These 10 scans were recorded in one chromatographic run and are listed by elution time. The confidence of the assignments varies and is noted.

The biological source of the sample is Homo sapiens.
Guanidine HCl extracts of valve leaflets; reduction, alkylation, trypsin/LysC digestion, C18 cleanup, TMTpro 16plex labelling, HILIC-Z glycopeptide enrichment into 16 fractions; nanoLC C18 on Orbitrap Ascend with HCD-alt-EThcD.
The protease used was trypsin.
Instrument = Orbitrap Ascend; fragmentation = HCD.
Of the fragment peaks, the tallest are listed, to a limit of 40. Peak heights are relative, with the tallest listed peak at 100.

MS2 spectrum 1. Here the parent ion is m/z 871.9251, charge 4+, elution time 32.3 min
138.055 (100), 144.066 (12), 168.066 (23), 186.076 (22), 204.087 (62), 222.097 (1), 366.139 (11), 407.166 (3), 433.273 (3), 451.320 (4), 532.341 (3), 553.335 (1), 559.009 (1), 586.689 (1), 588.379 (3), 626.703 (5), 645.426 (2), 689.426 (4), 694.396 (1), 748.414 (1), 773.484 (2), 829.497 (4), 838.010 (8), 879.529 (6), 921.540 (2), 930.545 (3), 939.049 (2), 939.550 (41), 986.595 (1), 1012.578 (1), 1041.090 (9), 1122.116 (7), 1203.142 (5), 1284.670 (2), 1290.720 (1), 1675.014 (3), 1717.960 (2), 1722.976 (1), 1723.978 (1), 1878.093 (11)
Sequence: (+304.21)-QVIQN(+1809.67)VTHK(+304.21) (confidence 90%)
PTMs: a TMTpro tag on the N-terminus, an N-glycan of composition HexNAc5Hex4Fuc1 on N5 and a TMTpro tag on K9; Precursor mass error: -0.6 ppm
Fragment matches:
- y1, 451.320
- y2, 588.379
- y3, 689.426
- b1, 433.273
- b2, 532.341
- b3, 645.426
- b4, 773.484
- b6, 986.595
- y6-H2O, 1012.578
- HexNAc fragment oxonium, 138.055
- HexNAc fragment oxonium, 144.066
- HexNAc-2H2O oxonium, 168.066
- HexNAc-H2O oxonium, 186.076
- HexNAc oxonium, 204.087
- HexHexNAc oxonium, 366.139
- Y0^3+, 559.009
- Y1^3+, 626.703
- Y2^3+, 694.396
- Y3^3+, 748.414
- Y0^2+, 838.010
- Y1^2+, 939.550
- Y2^2+, 1041.090
- Y3^2+, 1122.116
- Y4^2+, 1203.142
- Y0, 1675.014
- Y1, 1878.093

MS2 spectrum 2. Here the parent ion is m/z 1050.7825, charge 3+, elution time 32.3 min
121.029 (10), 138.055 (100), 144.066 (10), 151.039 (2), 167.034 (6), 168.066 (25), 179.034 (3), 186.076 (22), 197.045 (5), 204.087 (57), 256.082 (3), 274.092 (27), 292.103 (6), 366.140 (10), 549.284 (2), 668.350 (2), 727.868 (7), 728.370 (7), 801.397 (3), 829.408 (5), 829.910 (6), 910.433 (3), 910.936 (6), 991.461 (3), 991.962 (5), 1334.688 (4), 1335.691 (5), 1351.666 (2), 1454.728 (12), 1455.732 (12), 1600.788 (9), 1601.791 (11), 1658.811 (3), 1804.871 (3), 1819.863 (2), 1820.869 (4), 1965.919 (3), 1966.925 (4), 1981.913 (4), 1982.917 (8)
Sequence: not identified

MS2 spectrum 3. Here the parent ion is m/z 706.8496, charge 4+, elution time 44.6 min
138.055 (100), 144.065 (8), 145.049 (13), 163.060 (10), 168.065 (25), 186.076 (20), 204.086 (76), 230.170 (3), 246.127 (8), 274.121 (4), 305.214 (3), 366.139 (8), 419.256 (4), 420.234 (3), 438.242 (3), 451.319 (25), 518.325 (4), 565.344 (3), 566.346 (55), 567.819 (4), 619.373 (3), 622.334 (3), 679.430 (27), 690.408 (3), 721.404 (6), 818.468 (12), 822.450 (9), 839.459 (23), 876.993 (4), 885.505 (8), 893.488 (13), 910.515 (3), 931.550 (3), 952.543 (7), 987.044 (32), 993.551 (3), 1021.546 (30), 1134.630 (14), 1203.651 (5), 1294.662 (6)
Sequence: (+304.21)-N(+1054.37)VTAQIC(+57.02)IDK(+304.21) (confidence 90%)
PTMs: a TMTpro tag on the N-terminus, an N-glycan of composition HexNAc2Hex4 on N1, carbamidomethylation on C7 and a TMTpro tag on K10; Precursor mass error: -0.4 ppm
Fragment matches:
- y1, 451.319
- y2, 566.346
- y3, 679.430
- y4, 839.459
- y4^2+, 420.234
- y5, 952.543
- b1, 419.256
- b2, 518.325
- b3, 619.373
- b4, 690.408
- b5, 818.468
- b6, 931.550
- HexNAc fragment oxonium, 138.055
- HexNAc fragment oxonium, 144.065
- HexNAc-2H2O oxonium, 168.065
- HexNAc-H2O oxonium, 186.076
- HexNAc oxonium, 204.086
- HexHexNAc oxonium, 366.139
- Y0^2+, 885.505
- Y1^2+, 987.044
- int. IC(+57.02)-CO, 246.127
- int. IC(+57.02), 274.121
- cleaved tag, 305.214

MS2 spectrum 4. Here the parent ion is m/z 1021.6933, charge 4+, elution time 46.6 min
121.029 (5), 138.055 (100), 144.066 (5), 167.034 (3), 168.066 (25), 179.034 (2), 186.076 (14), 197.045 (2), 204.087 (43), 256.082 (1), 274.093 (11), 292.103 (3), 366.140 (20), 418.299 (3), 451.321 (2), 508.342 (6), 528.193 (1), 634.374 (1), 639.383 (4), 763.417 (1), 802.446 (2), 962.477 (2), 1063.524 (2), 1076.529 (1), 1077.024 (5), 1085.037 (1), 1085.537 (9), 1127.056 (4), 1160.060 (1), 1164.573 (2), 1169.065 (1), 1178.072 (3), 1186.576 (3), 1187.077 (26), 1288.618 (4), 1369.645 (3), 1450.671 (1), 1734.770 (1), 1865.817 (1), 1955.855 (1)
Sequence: (+304.21)-ISEEN(+1913.68)ETTC(+57.02)YMGK(+304.21) (confidence 90%)
PTMs: a TMTpro tag on the N-terminus, an N-glycan of composition HexNAc4Hex5NeuAc1 on N5, carbamidomethylation on C9 and a TMTpro tag on K13; Precursor mass error: +2.2 ppm
Fragment matches:
- y1, 451.321
- y2, 508.342
- y3, 639.383
- y4, 802.446
- y5, 962.477
- y6, 1063.524
- y7, 1164.573
- b1, 418.299
- b3, 634.374
- b4, 763.417
- y12-H2O, 1734.770
- HexNAc fragment oxonium, 138.055
- HexNAc fragment oxonium, 144.066
- HexNAc-2H2O oxonium, 168.066
- HexNAc-H2O oxonium, 186.076
- HexNAc oxonium, 204.087
- NeuAc-H2O oxonium, 274.093
- NeuAc oxonium, 292.103
- HexHexNAc oxonium, 366.140
- Hex2HexNAc oxonium, 528.193
- Y0^2+, 1085.537
- Y1^2+, 1187.077
- Y2^2+, 1288.618
- Y3^2+, 1369.645
- Y4^2+, 1450.671

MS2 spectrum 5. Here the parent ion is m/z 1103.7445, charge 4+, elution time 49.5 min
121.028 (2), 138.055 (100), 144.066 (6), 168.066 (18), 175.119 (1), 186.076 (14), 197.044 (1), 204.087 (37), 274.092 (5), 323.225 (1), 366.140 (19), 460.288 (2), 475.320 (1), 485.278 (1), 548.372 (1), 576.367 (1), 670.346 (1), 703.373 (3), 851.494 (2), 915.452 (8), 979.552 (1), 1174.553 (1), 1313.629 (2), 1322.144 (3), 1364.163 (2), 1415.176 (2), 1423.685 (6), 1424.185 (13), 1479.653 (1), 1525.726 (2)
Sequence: (+304.21)-GLTFQQNASSMC(+57.02)VPDQDTAIR plus an N-glycan near 1769 Da; its composition is open (confidence 90%)
Fragment matches:
- y1, 175.119
- y4, 460.288
- y6, 703.373
- y8, 915.452
- y10, 1174.553
- y13, 1479.653
- b2, 475.320
- b3, 576.367
- b5, 851.494
- b6, 979.552
- a3, 548.372
- HexNAc fragment oxonium, 138.055
- HexNAc fragment oxonium, 144.066
- HexNAc-2H2O oxonium, 168.066
- HexNAc-H2O oxonium, 186.076
- HexNAc oxonium, 204.087
- HexHexNAc oxonium, 366.140
- Y0^2+, 1322.144
- Y1^2+, 1423.685
- Y1^2+ 13C, 1424.185

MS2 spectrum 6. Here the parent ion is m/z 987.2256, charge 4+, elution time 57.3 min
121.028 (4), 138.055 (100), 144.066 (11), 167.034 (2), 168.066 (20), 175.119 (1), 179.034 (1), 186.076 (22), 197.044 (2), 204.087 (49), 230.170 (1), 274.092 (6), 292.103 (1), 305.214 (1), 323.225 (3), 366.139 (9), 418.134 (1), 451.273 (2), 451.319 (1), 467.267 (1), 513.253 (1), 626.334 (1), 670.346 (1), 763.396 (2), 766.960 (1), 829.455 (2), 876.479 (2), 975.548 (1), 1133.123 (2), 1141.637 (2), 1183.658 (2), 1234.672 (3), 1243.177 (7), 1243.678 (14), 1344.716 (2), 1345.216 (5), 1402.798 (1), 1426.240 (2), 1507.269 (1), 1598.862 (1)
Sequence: (+304.21)-NSFNISNLLVLHLSHNR carrying about 1664 Da of N-glycan of unsettled composition (confidence 90%)
Fragment matches:
- y1, 175.119
- y4, 513.253
- y5, 626.334
- y6, 763.396
- y7, 876.479
- y8, 975.548
- y12, 1402.798
- HexNAc fragment oxonium, 138.055
- HexNAc fragment oxonium, 144.066
- HexNAc-2H2O oxonium, 168.066
- HexNAc-H2O oxonium, 186.076
- HexNAc oxonium, 204.087
- HexHexNAc oxonium, 366.139
- Y0^2+, 1141.637
- Y1^2+, 1243.177
- Y2^2+, 1344.716
- cleaved tag, 305.214
- Y1^2+ 13C, 1243.678
- Y2^2+ 13C, 1345.216

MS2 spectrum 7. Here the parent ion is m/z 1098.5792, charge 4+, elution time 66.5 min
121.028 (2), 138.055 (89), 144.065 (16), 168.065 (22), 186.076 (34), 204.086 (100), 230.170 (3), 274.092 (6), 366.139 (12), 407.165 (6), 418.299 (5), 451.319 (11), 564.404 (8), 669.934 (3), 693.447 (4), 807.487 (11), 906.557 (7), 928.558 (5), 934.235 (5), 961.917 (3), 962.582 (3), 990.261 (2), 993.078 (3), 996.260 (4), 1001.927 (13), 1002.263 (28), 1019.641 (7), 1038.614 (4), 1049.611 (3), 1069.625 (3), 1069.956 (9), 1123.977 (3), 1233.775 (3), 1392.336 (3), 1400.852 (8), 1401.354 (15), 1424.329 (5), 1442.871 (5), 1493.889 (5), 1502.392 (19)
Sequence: (+304.21)-IFLK(+304.21)EVNDTLLVNELK(+304.21), glycosylated (about 1591 Da of glycan, composition uncertain) (confidence 90%)
Fragment matches:
- y1, 451.319
- y2, 564.404
- y3, 693.447
- y4, 807.487
- y5, 906.557
- y6, 1019.641
- y8, 1233.775
- b1, 418.299
- b6^2+, 669.934
- HexNAc fragment oxonium, 138.055
- HexNAc fragment oxonium, 144.065
- HexNAc-2H2O oxonium, 168.065
- HexNAc-H2O oxonium, 186.076
- HexNAc oxonium, 204.086
- HexHexNAc oxonium, 366.139
- Y0^3+, 934.235
- Y1^3+, 1001.927
- Y2^3+, 1069.625
- Y0^2+, 1400.852
- Y1^2+, 1502.392
- Y1^3+ 13C, 1002.263
- Y2^3+ 13C, 1069.956
- Y0^2+ 13C, 1401.354

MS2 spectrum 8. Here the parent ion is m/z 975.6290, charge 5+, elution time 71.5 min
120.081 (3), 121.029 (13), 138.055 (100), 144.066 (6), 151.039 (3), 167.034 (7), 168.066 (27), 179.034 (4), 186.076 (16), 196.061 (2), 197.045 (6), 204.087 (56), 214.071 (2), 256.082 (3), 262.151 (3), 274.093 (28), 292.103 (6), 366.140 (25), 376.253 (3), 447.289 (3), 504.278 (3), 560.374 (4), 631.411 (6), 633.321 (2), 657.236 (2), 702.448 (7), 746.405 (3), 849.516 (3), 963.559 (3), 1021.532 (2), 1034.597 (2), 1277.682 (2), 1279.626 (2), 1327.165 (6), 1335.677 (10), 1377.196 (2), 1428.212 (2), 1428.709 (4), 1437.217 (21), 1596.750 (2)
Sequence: no reliable match

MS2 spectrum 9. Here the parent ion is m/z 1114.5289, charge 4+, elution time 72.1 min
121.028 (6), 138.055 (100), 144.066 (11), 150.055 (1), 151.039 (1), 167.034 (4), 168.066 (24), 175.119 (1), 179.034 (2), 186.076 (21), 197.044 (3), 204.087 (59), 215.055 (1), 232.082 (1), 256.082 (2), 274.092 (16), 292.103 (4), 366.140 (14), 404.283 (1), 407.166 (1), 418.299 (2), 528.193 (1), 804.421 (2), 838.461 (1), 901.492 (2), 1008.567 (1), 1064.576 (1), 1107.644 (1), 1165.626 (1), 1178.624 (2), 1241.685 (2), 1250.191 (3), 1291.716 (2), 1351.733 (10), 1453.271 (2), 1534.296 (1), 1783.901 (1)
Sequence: (+304.21)-LGSFEGLVN(+1954.70)LTFIHLQHNR as its M+1 isotope (confidence 90%)
PTMs: a TMTpro tag on the N-terminus and an N-glycan of composition HexNAc5Hex4NeuAc1 on N9
Fragment matches:
- y1, 175.119
- y6, 804.421
- y8, 1064.576
- y9, 1165.626
- b1, 418.299
- b5, 838.461
- b7, 1008.567
- b8, 1107.644
- HexNAc fragment oxonium, 138.055
- HexNAc fragment oxonium, 144.066
- HexNAc-2H2O oxonium, 168.066
- HexNAc-H2O oxonium, 186.076
- HexNAc oxonium, 204.087
- NeuAc-H2O oxonium, 274.092
- NeuAc oxonium, 292.103
- HexHexNAc oxonium, 366.140
- Hex2HexNAc oxonium, 528.193
- Y1^3+, 901.492
- Y0^2+, 1250.191
- Y1^2+, 1351.733
- Y2^2+, 1453.271
- Y3^2+, 1534.296

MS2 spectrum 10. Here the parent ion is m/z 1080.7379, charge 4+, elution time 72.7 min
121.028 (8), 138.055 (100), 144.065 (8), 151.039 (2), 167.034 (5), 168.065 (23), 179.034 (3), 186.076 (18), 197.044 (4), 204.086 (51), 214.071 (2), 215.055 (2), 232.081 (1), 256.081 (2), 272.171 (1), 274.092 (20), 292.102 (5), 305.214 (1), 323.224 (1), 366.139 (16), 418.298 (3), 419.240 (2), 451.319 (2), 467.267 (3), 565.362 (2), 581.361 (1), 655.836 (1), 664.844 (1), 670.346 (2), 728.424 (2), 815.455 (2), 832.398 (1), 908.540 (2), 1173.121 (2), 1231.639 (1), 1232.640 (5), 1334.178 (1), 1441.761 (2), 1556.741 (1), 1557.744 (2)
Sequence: not identified